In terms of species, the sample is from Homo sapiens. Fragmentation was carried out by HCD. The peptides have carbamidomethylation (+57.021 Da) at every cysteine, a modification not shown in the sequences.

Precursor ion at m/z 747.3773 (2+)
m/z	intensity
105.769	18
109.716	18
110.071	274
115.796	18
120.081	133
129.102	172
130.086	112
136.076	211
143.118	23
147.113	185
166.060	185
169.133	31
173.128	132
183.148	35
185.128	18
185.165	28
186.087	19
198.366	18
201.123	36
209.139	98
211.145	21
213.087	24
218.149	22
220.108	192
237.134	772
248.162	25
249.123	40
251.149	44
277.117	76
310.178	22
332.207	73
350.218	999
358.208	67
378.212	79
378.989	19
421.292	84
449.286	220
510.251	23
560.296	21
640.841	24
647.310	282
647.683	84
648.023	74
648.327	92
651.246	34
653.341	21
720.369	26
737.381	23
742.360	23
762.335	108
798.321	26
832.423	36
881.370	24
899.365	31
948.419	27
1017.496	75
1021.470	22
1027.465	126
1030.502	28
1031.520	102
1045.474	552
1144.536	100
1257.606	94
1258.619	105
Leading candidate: VHLVPWN(+0.98)HDFTK [fairly high]
Modified residues: deamidation on N7; Chemical formula: C71H100N18O18; Mass error: -4.2 ppm; Intensity explained: 70%; Backbone bonds with an ion: 9 of 11; Species: Homo sapiens; Neutral mass: 1492.740 Da
Annotated peaks:
105.769	18	unassigned
109.716	18	unassigned
110.071	274	H immonium
115.796	18	unassigned
120.081	133	F immonium
129.102	172	y1-H2O
130.086	112	y1-NH3
136.076	211	unassigned
143.118	23	unassigned
147.113	185	y1
166.060	185	unassigned
169.133	31	unassigned
173.128	132	unassigned
183.148	35	unassigned
185.128	18	unassigned
185.165	28	unassigned
186.087	19	unassigned
198.366	18	unassigned
201.123	36	unassigned
209.139	98	a2
211.145	21	unassigned
213.087	24	unassigned
218.149	22	unassigned
220.108	192	unassigned
237.134	772	b2
248.162	25	y2
249.123	40	int. FT
251.149	44	int. HL
277.117	76	unassigned
310.178	22	unassigned
332.207	73	b3-H2O
350.218	999	b3
358.208	67	unassigned
378.212	79	unassigned
378.989	19	unassigned
421.292	84	a4
449.286	220	b4
510.251	23	y4
560.296	21	unassigned
640.841	24	unassigned
647.310	282	y5
647.683	84	unassigned
648.023	74	unassigned
648.327	92	unassigned
651.246	34	int. PWN(+0.98)HD
653.341	21	unassigned
720.369	26	unassigned
737.381	23	unassigned
742.360	23	unassigned
762.335	108	y6
798.321	26	int. PWN(+0.98)HDF
832.423	36	unassigned
881.370	24	unassigned
899.365	31	unassigned
948.419	27	y7
1017.496	75	unassigned
1021.470	22	unassigned
1027.465	126	y8-H2O
1030.502	28	unassigned
1031.520	102	unassigned
1045.474	552	y8
1144.536	100	y9
1257.606	94	y10
1258.619	105	y10 iso1